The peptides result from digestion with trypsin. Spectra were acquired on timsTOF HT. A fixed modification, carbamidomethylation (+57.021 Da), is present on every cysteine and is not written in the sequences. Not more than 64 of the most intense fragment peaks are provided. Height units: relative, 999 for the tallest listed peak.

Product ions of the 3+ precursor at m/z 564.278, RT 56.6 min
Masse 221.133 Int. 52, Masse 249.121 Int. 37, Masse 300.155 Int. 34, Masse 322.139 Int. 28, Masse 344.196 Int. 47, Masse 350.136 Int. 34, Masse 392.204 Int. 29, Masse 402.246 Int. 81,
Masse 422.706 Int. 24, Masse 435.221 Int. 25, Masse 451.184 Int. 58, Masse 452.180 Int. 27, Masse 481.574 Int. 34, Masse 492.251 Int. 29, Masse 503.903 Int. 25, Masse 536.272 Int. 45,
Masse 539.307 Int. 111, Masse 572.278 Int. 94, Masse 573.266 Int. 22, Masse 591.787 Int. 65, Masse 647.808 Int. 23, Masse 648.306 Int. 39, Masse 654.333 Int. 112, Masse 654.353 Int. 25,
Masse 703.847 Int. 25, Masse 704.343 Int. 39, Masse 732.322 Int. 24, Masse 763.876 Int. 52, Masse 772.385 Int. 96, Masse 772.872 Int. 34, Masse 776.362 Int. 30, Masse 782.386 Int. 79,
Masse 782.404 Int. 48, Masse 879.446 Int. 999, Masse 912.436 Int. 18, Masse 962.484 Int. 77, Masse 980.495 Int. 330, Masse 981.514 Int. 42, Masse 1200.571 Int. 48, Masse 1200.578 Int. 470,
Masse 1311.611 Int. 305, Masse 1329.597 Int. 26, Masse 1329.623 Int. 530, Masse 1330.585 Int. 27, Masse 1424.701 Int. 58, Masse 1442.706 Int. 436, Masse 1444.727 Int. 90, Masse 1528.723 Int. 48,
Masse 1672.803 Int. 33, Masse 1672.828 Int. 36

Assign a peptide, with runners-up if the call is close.
FTLEGYTPQDHLNR (99%)

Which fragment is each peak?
{"b2": 249.121, "internal LEG": 300.155, "internal GYT": 322.139, "b3-H2O": 344.196, "internal EGY": 350.136, "y3": 402.246, "internal EGYT": 451.184, "y12+++": 481.574, "y4": 539.307, "y9++": 572.278, "y10-H2O++": 591.787, "y5": 654.333, "y13-NH3++": 763.876, "y13++": 772.385, "y6": 782.386, "y7": 879.446, "y8-H2O": 962.484, "y8": 980.495, "y10": 1200.578, "y11-H2O": 1311.611, "y11": 1329.623, "y12-H2O": 1424.701, "y12": 1442.706}